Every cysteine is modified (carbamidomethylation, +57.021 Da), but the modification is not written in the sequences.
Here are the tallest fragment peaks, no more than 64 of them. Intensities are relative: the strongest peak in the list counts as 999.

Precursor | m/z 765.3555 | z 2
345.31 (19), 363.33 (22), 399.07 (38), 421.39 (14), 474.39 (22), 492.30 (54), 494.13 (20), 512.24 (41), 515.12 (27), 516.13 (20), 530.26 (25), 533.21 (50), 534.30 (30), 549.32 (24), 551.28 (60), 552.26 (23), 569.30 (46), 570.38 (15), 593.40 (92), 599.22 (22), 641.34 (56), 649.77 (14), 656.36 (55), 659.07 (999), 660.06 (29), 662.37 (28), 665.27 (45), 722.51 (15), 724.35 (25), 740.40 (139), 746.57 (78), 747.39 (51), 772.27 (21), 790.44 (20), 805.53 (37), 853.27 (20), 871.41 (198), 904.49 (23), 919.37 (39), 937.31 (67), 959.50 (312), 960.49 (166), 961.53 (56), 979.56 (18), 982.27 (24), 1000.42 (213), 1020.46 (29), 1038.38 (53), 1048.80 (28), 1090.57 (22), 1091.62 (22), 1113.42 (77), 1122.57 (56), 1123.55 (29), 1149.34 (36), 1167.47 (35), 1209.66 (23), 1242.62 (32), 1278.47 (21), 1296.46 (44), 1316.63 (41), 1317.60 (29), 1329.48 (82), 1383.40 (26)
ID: SLSELEMFTEESK
Match confidence: secure
Lower-ranked matches: none in contention
Modifications: none
Formula: C65H104N14O26S
Cleavages seen: 11 of 12
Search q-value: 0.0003
Protein match: Acetyl-CoA carboxylase 2 (ACC2, B9FK36)
Organism: Oryza sativa
Peaks accounted for:
399.07: b4-18
512.24: b5-18
530.26: b5
593.40: y5
641.34: b6-18
659.07: b6
660.06: b6 isotope
665.27: y11^2+
740.40: y6
772.27: b7-18
790.44: b7
853.27: y7-18
871.41: y7
919.37: b8-18
937.31: b8
982.27: y8-18
1000.42: y8
1020.46: b9-18
1038.38: b9
1113.42: y9
1149.34: b10-18
1167.47: b10
1242.62: y10
1278.47: b11-18
1296.46: b11
1329.48: y11
1383.40: b12

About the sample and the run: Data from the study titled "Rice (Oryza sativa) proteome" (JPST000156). The analysed material came from Oryza sativa. Sample conditions: material: undifferentiated cultured cells; extract: tryptic digest. Protease: trypsin. MS/MS acquired on LTQ Orbitrap. Fragment tolerance: 0.5 m/z.